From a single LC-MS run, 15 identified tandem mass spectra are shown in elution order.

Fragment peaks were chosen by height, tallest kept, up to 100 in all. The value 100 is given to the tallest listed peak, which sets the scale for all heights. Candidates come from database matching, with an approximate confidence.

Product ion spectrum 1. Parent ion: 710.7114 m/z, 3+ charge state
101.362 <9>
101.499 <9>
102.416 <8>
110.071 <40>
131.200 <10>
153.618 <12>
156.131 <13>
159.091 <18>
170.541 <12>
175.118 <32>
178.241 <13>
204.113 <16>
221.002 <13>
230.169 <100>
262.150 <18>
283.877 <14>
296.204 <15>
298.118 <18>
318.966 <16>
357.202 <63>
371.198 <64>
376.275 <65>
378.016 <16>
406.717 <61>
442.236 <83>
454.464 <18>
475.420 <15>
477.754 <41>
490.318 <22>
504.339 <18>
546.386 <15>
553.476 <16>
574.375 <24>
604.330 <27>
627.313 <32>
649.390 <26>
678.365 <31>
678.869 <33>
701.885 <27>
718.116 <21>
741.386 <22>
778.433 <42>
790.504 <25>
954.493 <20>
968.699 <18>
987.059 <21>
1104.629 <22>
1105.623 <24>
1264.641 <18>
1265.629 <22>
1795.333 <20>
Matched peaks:
  376.28 y1
  649.39 y3
  778.43 y4
  604.33 b3
  741.39 b4
  371.20 b4++
  406.72 b5++
  442.24 b6++
  954.49 b7
  477.75 b7++
  627.31 b11++
  110.07 immonium H
  230.17 whole tag
Peptide: [TMT6plex]-TC[Carbamidomethyl]LHAAAAGGNVEC[Carbamidomethyl]IK[TMT6plex] 0.99

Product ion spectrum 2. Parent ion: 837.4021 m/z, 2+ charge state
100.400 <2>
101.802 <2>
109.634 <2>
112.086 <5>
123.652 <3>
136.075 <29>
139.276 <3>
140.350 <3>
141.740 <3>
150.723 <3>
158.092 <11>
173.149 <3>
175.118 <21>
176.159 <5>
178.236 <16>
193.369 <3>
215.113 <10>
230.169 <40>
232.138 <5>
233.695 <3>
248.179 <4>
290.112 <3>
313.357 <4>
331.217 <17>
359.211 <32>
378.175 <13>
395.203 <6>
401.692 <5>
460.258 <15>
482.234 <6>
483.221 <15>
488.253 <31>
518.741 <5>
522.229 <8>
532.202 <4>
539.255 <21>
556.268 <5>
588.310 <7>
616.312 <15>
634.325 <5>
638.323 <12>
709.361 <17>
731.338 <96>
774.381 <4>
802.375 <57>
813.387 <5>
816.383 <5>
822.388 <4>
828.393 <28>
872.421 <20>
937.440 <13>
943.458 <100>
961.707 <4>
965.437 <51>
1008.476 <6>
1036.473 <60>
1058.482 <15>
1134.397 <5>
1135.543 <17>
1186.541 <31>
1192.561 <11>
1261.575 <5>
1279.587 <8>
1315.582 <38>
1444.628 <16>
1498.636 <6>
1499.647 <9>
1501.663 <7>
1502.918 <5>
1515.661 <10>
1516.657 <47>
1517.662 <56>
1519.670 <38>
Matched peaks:
  175.12 y1
  232.14 y2
  395.20 y3
  482.23 y4
  539.26 y5
  638.32 y6
  709.36 y7
  872.42 y8
  943.46 y9
  1058.48 y10
  1186.54 y11
  1315.58 y12
  359.21 b1
  488.25 b2
  616.31 b3
  731.34 b4
  802.38 b5
  965.44 b6
  1036.47 b7
  1135.54 b8
  1192.56 b9
  1279.59 b10
  158.09 y1-NH3
  215.11 y2-NH3
  378.18 y3-NH3
  522.23 y5-NH3
  1261.58 b10-H2O
  331.22 a1
  460.26 a2
  588.31 a3
  774.38 a5
  937.44 a6
  1008.48 a7
  828.39 prec-H2O++
  112.09 immonium R-NH3
  136.08 immonium Y
  230.17 whole tag
Peptide: [TMT6plex]-EEQDAYAVGSYGR 0.99

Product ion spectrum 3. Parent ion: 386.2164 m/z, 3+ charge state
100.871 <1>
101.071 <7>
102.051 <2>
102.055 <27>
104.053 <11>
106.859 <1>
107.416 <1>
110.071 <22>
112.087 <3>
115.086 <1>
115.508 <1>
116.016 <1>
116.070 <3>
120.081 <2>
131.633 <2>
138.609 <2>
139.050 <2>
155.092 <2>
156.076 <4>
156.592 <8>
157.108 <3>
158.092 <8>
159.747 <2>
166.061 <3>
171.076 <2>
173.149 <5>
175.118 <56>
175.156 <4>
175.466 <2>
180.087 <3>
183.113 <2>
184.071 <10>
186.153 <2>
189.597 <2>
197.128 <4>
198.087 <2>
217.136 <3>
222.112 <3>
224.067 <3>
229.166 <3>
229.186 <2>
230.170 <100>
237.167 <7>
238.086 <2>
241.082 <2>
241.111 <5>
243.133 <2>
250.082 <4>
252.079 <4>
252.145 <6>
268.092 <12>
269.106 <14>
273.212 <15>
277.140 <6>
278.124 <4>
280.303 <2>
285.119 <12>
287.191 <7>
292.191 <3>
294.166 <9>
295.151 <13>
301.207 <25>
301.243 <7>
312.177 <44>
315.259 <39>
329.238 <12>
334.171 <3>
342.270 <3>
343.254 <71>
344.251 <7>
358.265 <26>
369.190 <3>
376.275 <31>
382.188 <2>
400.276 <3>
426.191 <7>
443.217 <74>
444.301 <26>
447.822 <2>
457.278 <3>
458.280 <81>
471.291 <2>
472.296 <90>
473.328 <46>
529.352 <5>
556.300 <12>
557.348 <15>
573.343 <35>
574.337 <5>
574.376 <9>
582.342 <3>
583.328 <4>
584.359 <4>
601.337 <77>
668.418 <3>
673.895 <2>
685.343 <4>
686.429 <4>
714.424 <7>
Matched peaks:
  175.12 y1
  312.18 y2
  156.59 y2++
  443.22 y3
  222.11 y3++
  556.30 y4
  685.34 y5
  343.25 b1
  472.30 b2
  601.34 b3
  714.42 b4
  157.11 y1-H2O
  158.09 y1-NH3
  294.17 y2-H2O
  295.15 y2-NH3
  426.19 y3-NH3
  334.17 y5-H2O++
  583.33 b3-H2O
  315.26 a1
  444.30 a2
  573.34 a3
  686.43 a4
  241.11 int. MH-CO
  243.13 int. EI
  269.11 int. MH
  382.19 int. IMH
  102.06 immonium E
  104.05 immonium M
  110.07 immonium H
  112.09 immonium R-NH3
  230.17 whole tag
Peptide: [TMT6plex]-LEEIMHR 0.99

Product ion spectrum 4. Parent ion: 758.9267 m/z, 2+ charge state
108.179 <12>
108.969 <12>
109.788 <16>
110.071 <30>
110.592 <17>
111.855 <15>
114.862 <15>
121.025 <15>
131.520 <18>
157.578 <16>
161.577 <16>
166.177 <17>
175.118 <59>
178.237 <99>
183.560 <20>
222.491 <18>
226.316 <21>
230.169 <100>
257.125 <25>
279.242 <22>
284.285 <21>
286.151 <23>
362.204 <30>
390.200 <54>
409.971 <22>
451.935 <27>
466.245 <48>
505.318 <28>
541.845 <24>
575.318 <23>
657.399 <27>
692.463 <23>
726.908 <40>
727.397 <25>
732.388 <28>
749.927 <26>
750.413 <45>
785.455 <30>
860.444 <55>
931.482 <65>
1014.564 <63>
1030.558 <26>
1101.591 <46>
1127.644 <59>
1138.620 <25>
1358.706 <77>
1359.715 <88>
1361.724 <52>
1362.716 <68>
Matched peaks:
  175.12 y1
  657.40 y6
  785.46 y7
  1014.56 y9
  1127.64 y10
  390.20 b1
  732.39 b4
  860.44 b5
  931.48 b6
  1030.56 b7
  1101.59 b8
  286.15 y2-NH3
  362.20 a1
  749.93 prec-H2O++
  750.41 prec-NH3++
  230.17 whole tag
Peptide: [TMT6plex]-C[Carbamidomethyl]LTQQAVALQR 0.99

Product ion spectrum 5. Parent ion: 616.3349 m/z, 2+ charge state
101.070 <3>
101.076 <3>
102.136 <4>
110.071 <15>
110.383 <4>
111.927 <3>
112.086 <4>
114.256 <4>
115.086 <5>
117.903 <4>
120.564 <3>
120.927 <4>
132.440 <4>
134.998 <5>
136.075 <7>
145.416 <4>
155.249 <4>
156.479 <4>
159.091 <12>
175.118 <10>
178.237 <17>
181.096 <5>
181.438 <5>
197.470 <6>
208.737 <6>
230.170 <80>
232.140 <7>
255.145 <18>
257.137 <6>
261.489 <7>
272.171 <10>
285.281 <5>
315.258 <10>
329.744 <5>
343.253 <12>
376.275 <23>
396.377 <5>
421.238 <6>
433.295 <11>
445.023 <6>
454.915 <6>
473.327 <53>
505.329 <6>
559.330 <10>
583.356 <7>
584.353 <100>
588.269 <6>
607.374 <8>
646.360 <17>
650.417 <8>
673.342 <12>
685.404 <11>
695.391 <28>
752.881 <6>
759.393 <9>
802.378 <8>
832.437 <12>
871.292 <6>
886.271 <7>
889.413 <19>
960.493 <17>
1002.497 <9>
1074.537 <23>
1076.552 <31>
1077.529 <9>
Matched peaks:
  175.12 y1
  272.17 y2
  673.34 y5
  802.38 y6
  889.41 y7
  343.25 b1
  559.33 b3
  646.36 b4
  832.44 b5
  960.49 b6
  255.15 y2-NH3
  315.26 a1
  101.07 immonium Q
  112.09 immonium R-NH3
  159.09 immonium W
  230.17 whole tag
Peptide: [TMT6plex]-LSESWQPR 0.99

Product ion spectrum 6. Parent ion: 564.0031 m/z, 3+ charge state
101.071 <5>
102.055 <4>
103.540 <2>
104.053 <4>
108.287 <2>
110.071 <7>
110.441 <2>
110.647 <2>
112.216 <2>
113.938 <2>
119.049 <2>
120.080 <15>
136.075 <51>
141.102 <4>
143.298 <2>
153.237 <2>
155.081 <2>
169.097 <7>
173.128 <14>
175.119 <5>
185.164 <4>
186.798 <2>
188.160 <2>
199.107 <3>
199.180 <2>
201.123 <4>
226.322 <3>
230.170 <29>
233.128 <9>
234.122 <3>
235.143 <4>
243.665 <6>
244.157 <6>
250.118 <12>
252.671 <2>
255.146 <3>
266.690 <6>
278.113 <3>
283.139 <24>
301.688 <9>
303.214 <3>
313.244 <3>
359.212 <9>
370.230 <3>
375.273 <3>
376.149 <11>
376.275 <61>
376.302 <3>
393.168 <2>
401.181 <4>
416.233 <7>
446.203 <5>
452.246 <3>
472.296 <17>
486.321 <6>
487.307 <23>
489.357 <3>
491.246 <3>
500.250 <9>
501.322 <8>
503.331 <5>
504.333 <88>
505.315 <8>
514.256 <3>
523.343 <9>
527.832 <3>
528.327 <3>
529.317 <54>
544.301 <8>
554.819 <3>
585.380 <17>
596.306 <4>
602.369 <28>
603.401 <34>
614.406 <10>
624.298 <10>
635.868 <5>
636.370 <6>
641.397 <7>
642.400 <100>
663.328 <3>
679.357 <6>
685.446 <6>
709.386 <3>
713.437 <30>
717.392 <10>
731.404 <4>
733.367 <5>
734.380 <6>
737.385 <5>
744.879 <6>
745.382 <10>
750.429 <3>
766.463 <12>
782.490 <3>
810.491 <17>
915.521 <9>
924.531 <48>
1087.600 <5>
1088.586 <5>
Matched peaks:
  376.28 y1
  504.33 y2
  252.67 y2++
  603.40 y3
  766.46 y4
  359.21 b1
  416.23 b2
  529.32 b3
  642.40 b4
  810.49 b6
  924.53 b7
  1087.60 b8
  486.32 y2-H2O
  487.31 y2-NH3
  244.16 y2-NH3++
  501.32 a3
  614.41 a4
  782.49 a6
  141.10 int. PA-CO
  169.10 int. PA
  250.12 int. NY-CO
  278.11 int. NY
  283.14 int. PAN
  446.20 int. PANY
  101.07 immonium Q
  102.06 immonium E
  136.08 immonium Y
  230.17 whole tag
Peptide: [TMT6plex]-EGIIPANYVQK[TMT6plex] 0.99

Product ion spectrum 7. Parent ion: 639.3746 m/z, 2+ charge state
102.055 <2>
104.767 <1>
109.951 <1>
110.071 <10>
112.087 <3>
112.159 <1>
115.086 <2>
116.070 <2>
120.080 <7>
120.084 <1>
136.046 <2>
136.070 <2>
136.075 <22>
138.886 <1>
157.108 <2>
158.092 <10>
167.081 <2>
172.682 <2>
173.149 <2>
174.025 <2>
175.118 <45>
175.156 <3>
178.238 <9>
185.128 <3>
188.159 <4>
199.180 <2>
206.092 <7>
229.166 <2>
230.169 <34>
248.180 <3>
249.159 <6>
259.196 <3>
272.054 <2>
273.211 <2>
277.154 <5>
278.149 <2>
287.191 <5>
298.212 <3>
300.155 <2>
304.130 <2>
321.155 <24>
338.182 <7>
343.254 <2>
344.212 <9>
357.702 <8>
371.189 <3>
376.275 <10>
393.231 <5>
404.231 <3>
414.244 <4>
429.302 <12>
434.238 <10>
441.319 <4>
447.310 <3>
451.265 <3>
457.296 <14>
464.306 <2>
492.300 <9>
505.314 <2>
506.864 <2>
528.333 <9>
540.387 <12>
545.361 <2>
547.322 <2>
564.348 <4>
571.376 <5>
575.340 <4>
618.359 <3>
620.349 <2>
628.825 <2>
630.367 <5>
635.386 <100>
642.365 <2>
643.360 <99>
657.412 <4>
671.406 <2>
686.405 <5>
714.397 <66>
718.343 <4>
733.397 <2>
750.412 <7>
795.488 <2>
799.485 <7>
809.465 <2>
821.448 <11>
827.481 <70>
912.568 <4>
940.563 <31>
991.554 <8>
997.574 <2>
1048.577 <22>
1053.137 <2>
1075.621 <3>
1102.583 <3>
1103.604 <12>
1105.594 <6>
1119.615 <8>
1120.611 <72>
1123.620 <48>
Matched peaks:
  175.12 y1
  338.18 y2
  451.27 y3
  564.35 y4
  635.39 y5
  750.41 y6
  821.45 y7
  991.55 y9
  287.19 b1
  344.21 b2
  457.30 b3
  528.33 b4
  643.36 b5
  714.40 b6
  827.48 b7
  940.56 b8
  157.11 y1-H2O
  158.09 y1-NH3
  321.16 y2-NH3
  434.24 y3-NH3
  547.32 y4-NH3
  618.36 y5-NH3
  809.47 b7-H2O
  259.20 a1
  429.30 a3
  686.41 a6
  799.49 a7
  912.57 a8
  630.37 prec-H2O++
  185.13 int. IA
  249.16 int. LY-CO
  277.15 int. LY
  298.21 int. ALL
  300.16 int. IAD
  371.19 int. IADA
  112.09 immonium R-NH3
  136.08 immonium Y
  230.17 whole tag
Peptide: [TMT6plex]-GGIADALLYR 0.99

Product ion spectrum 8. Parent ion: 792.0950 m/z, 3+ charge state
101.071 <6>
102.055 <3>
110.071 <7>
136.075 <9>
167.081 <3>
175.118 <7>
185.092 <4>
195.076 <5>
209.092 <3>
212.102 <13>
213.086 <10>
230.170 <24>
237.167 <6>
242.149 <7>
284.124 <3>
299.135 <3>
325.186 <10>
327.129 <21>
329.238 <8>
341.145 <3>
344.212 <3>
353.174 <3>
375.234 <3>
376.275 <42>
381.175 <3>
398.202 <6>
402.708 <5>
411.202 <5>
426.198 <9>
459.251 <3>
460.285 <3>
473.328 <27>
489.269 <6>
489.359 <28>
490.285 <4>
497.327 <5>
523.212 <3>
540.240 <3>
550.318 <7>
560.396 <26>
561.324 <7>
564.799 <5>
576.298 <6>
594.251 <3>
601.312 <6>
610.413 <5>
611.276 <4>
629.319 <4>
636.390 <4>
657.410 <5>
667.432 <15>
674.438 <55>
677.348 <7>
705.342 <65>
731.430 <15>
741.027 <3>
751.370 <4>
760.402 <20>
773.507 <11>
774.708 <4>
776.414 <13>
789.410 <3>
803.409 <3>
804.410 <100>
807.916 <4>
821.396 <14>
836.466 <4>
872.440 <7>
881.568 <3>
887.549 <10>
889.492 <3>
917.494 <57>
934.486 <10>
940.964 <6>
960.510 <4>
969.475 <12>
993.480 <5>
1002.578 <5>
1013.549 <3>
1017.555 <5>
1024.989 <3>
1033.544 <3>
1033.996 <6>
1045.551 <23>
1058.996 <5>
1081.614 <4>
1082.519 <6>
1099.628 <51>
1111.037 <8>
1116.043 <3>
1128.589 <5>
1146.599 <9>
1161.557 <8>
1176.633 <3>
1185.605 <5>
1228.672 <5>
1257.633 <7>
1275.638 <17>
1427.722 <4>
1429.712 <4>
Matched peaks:
  376.28 y1
  489.36 y2
  560.40 y3
  674.44 y4
  773.51 y5
  887.55 y6
  1002.58 y7
  1099.63 y8
  550.32 y8++
  1228.67 y9
  329.24 b1
  489.27 b2
  576.30 b3
  705.34 b4
  804.41 b5
  917.49 b6
  1045.55 b7
  1146.60 b8
  1275.64 b9
  657.41 y4-NH3
  1081.61 y8-H2O
  1128.59 b8-H2O
  1257.63 b9-H2O
  677.35 a4
  776.41 a5
  1017.56 a7
  185.09 int. PD-CO
  213.09 int. PD
  242.15 int. LQ
  327.13 int. PDN
  426.20 int. PDNV
  540.24 int. PDNVN
  611.28 int. PDNVNA
  101.07 immonium Q
  102.06 immonium E
  230.17 whole tag
Peptide: [TMT6plex]-VC[Carbamidomethyl]SEVLQTEPDNVNALK[TMT6plex] 0.99
Likely also present: [TMT6plex]-EGGQYGLVAAC[Carbamidomethyl]AAGGQGHAMIVEAYPK[TMT6plex]/4 at m/z 791.66, with y2 473.33, b4 601.31, y3 636.39, b6 821.40, y5 836.47, b7 934.49, b8 1033.54

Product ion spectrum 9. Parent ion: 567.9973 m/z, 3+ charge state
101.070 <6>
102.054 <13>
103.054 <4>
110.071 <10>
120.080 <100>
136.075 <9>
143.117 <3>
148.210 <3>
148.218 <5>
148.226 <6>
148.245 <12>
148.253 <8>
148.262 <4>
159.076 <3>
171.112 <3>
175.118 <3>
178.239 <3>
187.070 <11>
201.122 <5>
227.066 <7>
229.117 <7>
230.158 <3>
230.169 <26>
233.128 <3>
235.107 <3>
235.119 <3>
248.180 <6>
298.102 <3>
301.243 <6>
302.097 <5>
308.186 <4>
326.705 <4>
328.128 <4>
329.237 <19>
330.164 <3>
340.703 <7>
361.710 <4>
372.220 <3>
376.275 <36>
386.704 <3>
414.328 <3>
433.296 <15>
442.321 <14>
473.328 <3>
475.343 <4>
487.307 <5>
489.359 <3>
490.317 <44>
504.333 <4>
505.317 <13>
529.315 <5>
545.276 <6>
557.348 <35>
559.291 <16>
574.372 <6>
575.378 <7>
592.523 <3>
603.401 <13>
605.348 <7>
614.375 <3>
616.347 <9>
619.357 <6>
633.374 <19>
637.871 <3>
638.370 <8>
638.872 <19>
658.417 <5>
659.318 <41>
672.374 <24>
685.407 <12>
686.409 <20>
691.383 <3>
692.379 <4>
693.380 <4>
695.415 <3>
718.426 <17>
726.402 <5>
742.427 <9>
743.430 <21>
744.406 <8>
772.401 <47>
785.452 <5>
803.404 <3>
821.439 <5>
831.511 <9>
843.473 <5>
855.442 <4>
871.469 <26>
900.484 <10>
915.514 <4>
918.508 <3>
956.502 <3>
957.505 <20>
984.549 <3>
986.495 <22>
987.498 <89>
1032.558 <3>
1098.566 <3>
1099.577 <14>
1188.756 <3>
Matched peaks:
  376.28 y1
  433.30 y2
  490.32 y3
  603.40 y4
  718.43 y5
  831.51 y6
  545.28 b3
  659.32 b4
  772.40 b5
  871.47 b6
  984.55 b7
  1099.58 b8
  744.41 a5
  843.47 a6
  102.05 immonium E
  230.17 whole tag
Peptide: [TMT6plex]-GEENIVIDLGGK[TMT6plex] 0.99
Likely also present: [TMT6plex]-AEELLDGIQEK[TMT6plex]/3 at m/z 568.33, with y2 505.32, b3 559.29, y3 633.37, b4 672.37, b5 785.45, b6 900.48, y6 918.51, b7 957.51

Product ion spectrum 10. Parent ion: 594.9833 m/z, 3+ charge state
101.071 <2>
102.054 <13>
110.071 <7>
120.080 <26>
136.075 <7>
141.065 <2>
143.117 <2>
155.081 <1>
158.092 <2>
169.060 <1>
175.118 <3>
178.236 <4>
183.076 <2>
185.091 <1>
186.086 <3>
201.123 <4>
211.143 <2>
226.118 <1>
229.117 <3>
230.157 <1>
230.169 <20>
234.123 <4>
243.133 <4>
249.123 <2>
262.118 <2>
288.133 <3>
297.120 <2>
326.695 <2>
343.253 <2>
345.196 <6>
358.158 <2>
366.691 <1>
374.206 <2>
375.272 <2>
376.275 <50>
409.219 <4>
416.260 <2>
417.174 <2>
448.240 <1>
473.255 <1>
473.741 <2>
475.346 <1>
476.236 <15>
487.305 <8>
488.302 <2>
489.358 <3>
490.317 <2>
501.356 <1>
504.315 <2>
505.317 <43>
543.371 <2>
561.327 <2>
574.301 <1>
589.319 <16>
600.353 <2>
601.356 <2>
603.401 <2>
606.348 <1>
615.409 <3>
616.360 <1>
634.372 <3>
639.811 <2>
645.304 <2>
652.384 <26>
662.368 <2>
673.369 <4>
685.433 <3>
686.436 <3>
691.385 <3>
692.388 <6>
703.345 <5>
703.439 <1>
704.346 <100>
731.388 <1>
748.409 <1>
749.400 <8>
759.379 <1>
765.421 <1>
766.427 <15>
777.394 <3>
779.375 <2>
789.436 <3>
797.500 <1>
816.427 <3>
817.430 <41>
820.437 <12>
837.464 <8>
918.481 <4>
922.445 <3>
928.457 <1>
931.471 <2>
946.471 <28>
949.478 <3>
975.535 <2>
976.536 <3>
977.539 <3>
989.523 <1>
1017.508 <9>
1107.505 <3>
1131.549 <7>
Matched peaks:
  376.28 y1
  505.32 y2
  652.38 y3
  326.70 y3++
  766.43 y4
  837.46 y5
  345.20 b1
  476.24 b2
  589.32 b3
  704.35 b4
  817.43 b5
  946.47 b6
  1017.51 b7
  1131.55 b8
  487.31 y2-H2O
  634.37 y3-H2O
  749.40 y4-NH3
  820.44 y5-NH3
  949.48 y6-NH3
  928.46 b6-H2O
  448.24 a2
  561.33 a3
  789.44 a5
  918.48 a6
  158.09 int. AN-CO
  186.09 int. AN
  201.12 int. ID-CO
  229.12 int. ID
  234.12 int. NF-CO
  243.13 int. LE
  262.12 int. NF
  358.16 int. DLE
  102.05 immonium E
  120.08 immonium F
  230.17 whole tag
Peptide: [TMT6plex]-DMIDLEANFEK[TMT6plex] 0.99

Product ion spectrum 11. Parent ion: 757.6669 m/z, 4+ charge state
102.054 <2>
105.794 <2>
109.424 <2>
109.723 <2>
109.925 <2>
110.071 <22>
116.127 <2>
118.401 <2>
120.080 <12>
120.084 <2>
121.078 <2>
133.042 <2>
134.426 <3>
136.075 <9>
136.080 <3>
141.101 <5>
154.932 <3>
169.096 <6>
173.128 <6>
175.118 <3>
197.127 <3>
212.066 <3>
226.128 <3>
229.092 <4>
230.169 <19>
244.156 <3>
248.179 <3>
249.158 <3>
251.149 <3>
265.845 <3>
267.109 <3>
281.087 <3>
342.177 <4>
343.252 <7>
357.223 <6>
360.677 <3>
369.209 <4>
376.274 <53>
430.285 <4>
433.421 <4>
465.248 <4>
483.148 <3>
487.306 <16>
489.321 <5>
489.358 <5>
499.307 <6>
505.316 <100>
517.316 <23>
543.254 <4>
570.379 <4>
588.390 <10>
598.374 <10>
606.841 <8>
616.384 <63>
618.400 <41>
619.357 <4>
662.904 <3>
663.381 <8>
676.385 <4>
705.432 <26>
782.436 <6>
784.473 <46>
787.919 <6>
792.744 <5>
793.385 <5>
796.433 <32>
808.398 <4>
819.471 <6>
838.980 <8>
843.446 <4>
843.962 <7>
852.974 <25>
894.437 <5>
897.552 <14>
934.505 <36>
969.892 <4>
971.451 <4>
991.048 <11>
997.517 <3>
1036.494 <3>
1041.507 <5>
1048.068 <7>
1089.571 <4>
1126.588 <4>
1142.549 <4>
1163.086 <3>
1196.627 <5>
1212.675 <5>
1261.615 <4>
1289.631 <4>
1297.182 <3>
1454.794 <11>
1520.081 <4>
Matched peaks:
  376.27 y1
  505.32 y2
  618.40 y3
  705.43 y4
  819.47 y5
  343.25 b1
  430.29 b2
  517.32 b3
  616.38 b4
  784.47 b6
  897.55 b7
  1212.68 b10
  1454.79 b12
  796.43 b13++
  852.97 b14++
  934.51 b15++
  991.05 b16++
  1048.07 b17++
  487.31 y2-H2O
  244.16 y2-H2O++
  499.31 b3-H2O
  598.37 b4-H2O
  787.92 b13-NH3++
  843.96 b14-H2O++
  1196.63 b20-H2O++
  489.32 a3
  588.39 a4
  141.10 int. PA-CO
  169.10 int. PA
  197.13 int. VP
  229.09 int. NN
  251.15 int. HL
  267.11 int. EH
  342.18 int. NNL
  369.21 int. PAIS
  543.25 int. EHLY
  102.05 immonium E
  110.07 immonium H
  136.08 immonium Y
  230.17 whole tag
Peptide: [TMT6plex]-ISSVPAISNNLEHLYLNNNSIEK[TMT6plex] 0.99

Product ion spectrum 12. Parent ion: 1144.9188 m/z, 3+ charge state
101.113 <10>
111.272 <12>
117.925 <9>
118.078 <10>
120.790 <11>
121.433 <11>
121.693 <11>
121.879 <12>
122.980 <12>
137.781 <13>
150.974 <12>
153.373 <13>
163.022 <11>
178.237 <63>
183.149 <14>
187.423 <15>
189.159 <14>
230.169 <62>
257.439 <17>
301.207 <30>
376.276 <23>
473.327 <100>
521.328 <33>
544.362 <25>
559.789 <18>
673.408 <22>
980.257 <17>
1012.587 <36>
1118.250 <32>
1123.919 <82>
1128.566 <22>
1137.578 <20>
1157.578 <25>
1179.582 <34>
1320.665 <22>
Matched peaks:
  376.28 y1
  473.33 y2
  544.36 y3
  673.41 y4
  1012.59 y7
  301.21 b1
  521.33 a3
  230.17 whole tag
Peptide: [TMT6plex]-ATFM[Oxidation]VGSYGPRPEEYEFLTPIEEAPK[TMT6plex] 0.90

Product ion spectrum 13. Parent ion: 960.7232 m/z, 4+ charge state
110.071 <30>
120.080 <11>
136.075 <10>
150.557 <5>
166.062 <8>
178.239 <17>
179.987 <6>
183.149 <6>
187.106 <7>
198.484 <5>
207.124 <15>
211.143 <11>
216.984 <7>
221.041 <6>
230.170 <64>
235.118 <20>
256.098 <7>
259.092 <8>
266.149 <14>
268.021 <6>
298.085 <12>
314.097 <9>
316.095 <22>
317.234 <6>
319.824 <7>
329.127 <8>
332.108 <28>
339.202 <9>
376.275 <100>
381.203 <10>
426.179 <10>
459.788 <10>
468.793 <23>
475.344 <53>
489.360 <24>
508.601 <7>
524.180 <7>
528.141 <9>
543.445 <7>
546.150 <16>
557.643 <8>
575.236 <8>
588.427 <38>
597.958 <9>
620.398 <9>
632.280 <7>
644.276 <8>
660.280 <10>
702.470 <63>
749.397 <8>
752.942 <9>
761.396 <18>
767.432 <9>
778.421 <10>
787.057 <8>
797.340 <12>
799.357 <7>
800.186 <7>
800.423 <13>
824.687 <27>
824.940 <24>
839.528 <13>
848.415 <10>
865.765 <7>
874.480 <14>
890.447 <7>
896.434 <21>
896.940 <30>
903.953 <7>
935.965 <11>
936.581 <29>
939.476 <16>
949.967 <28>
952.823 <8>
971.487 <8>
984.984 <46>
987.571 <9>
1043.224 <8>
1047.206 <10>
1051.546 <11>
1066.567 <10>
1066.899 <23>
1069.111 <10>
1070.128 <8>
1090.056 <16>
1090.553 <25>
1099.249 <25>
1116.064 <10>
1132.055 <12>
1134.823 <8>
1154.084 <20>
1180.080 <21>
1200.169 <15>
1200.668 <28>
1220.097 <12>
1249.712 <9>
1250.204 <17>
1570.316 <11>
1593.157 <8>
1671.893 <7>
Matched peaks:
  376.28 y1
  489.36 y2
  620.40 y3
  767.43 y4
  761.40 b6
  874.48 b7
  987.57 b8
  984.98 b18++
  1090.06 b20++
  1154.08 b21++
  110.07 immonium H
  120.08 immonium F
  230.17 whole tag
  1090.55 b20++ 13C
Peptide: [TMT6plex]-SSQSAALLGVTDHGPSC[Carbamidomethyl]APLQMFTEEEM[Oxidation]MIK[TMT6plex] 0.85

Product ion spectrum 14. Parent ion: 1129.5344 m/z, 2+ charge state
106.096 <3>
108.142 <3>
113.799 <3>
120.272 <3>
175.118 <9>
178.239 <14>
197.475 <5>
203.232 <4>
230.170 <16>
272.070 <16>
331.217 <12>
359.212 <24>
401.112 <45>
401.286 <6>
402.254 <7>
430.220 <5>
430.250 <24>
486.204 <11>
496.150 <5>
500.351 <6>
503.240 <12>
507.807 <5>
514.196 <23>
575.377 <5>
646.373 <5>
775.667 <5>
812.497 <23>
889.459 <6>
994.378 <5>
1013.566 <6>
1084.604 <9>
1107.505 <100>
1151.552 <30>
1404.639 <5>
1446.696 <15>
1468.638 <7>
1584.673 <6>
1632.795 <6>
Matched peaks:
  175.12 y1
  503.24 y4
  1107.51 y9
  1584.67 y13
  359.21 b1
  430.25 b2
  889.46 b6
  1151.55 b8
  331.22 a1
  402.25 a2
  230.17 whole tag
Peptide: [TMT6plex]-EAPFTNFDPSC[Carbamidomethyl]LFPAC[Carbamidomethyl]R 0.90

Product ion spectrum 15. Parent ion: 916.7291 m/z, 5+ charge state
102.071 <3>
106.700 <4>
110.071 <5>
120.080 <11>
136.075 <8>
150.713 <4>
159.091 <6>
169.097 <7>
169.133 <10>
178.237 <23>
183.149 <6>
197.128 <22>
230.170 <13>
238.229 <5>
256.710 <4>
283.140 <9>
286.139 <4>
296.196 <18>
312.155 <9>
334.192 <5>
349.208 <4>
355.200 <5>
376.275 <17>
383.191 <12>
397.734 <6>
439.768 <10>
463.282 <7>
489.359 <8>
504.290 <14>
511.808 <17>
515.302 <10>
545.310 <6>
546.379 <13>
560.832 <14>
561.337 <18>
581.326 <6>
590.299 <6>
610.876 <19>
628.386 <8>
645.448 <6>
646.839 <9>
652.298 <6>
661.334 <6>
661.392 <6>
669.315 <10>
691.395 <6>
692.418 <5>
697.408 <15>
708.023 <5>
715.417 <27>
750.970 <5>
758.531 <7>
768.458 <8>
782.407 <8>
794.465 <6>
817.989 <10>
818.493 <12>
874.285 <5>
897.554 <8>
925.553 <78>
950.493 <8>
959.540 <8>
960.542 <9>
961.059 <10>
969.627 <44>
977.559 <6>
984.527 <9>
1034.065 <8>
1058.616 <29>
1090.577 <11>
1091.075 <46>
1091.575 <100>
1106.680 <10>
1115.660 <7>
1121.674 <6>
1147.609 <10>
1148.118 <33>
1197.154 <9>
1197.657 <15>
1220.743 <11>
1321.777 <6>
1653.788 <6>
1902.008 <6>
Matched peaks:
  376.28 y1
  489.36 y2
  546.38 y3
  645.45 y4
  758.53 y5
  969.63 y7
  1106.68 y8
  1321.78 y10
  661.39 y10++
  768.46 y12++
  817.99 y13++
  1058.62 y18++
  515.30 b3
  628.39 b4
  715.42 b5
  925.55 b7
  1121.67 b9
  1220.74 b10
  697.41 b5-H2O
  794.47 b6-H2O
  897.55 a7
  283.14 int. PAN
  286.14 int. GLD
  296.20 int. PVV
  312.16 int. PVD
  355.20 int. SVPA
  383.19 int. PVDA
  581.33 int. PVDAVV
  110.07 immonium H
  136.08 immonium Y
  230.17 whole tag
  818.49 y13++ 13C
Peptide: [TMT6plex]-VADLSPIPVVLYSVPANTGLDLPVDAVVTLSQHPNIVGIK[TMT6plex] 0.90

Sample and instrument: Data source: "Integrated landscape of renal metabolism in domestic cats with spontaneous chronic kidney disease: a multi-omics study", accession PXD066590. Derived from Felis catus. Sample conditions: material: kidney cortex. The digestion used trypsin. Note that the instrument was Orbitrap Fusion Lumos.